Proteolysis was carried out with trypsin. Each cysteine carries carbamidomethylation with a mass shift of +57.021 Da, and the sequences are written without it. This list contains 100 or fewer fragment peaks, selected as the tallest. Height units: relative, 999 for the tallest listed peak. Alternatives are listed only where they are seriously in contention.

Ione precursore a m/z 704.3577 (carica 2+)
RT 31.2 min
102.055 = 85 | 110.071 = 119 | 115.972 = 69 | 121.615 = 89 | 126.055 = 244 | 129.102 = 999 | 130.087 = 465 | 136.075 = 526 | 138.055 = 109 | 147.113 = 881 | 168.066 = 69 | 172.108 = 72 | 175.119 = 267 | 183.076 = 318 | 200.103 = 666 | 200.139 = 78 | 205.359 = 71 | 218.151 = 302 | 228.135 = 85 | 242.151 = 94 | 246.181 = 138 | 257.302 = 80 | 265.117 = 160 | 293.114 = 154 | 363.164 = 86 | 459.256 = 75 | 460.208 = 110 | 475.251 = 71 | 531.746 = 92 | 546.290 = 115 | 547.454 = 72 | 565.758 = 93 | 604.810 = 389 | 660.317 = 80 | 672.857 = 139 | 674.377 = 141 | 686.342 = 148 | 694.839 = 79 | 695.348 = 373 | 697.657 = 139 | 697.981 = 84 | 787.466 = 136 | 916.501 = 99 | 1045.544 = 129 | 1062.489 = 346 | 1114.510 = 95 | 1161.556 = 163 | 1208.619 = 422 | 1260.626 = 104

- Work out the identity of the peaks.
  147.113 = y1 +K | 218.151 = y2 +A | 475.251 = y5 +AGE | 546.290 = y6 +A | 674.377 = y7 +K | 787.466 = y8 +L | 916.501 = y9 +E | 1045.544 = y10 +E | 1208.619 = y11 +Y | 604.810 = y11^2+ | 200.103 = b2 +AQ | 363.164 = b3 +Y | 129.102 = y1-18 | 130.087 = y1-17 | 200.139 = y2-18 | 660.317 = y12-17^2+ | 183.076 = b2-17 | 172.108 = a2 | 695.348 = precursor-18^2+ | 265.117 = int YE-28 | 293.114 = int YE | 102.055 = imm(E) | 136.075 = imm(Y)

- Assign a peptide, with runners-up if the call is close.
  * AQYEELKAAGEAK: 0.99

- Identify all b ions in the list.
  b2 and b3.

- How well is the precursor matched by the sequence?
  m/z (calc) = 704.3594; error = -2.4 ppm.

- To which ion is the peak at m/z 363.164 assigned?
  What appears at m/z 363.164 is b3, namely the first 3 residues (AQY), charge 1+.

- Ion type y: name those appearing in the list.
  y1, y2, y5, y6, y7, y8, y9, y10 and y11.